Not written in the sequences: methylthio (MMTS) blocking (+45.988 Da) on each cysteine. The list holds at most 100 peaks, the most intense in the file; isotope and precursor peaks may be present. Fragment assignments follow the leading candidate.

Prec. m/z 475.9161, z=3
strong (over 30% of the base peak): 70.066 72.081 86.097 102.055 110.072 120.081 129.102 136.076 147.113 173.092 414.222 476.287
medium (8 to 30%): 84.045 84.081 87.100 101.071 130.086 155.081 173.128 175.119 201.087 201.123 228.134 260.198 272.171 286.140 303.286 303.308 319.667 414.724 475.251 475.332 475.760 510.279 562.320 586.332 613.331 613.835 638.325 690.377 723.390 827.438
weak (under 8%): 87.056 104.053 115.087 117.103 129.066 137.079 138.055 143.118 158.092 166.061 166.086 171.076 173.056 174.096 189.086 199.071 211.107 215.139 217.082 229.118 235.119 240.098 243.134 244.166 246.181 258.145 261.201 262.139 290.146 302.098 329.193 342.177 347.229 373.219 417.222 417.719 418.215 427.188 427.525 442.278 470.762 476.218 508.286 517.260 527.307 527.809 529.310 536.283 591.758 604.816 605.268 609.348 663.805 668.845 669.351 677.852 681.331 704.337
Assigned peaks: 147.11 -> y1 +K; 260.20 -> y2 +L; 347.23 -> y3 +S; 562.32 -> y5 +SQ; 690.38 -> y6 +Q; 827.44 -> y7 +H; 414.22 -> y7++; 470.76 -> y8++ +I; 527.31 -> y9++ +L; 613.33 -> y11++ +GD; 677.85 -> y12++ +E; 201.09 -> b2 +AE; 129.10 -> y1-H2O; 130.09 -> y1-NH3; 604.82 -> y11-NH3++; 668.85 -> y12-H2O++; 240.10 -> b3-H2O; 173.09 -> a2; 286.14 -> int GDL; 302.10 -> int EGD; 84.05 -> E-H2O immonium; 84.08 -> K-NH3 immonium; 86.10 -> L/I immonium; 101.07 -> Q immonium; 102.06 -> E immonium; 110.07 -> H immonium; 87.10 -> L/I immonium isotope; 174.10 -> a2 isotope; 261.20 -> y2 isotope; 414.72 -> y7++ isotope; 527.81 -> y9++ isotope; 613.84 -> y11++ isotope; 669.35 -> y12-H2O++ isotope
Proposed peptides: {"AEGDLIHQSQSLK": "99%"}
Molecular formula: C60H100N18O22 | Theoretical neutral mass: 1424.7260 Da | Matched intensity: 51% | Bond coverage: 10 of 12 | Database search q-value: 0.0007 | Protein match: Tripartite motif-containing protein 6 (Trim6, Q8BGE7) | Location: 219-231 | Taxon: Mus musculus | Observed mass: 1424.726 Da | Residues the ladder does not order: G3-D4, S9-Q10

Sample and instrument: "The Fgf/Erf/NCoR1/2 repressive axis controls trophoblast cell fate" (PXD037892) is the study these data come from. The analysed material came from Mus musculus. The sample: strain: TSGFP trophoblast stem cell line; material: trophoblast stem cells; genotype: Tbl1x-3xFlag overexpression; treatment: PD0325901; dose: 3 µM; extract: anti-FLAG co-immunoprecipitation of nuclear extract, on-bead digest; method: Q Exactive HF. The proteins were cleaved with trypsin. Fragmentation technique: HCD.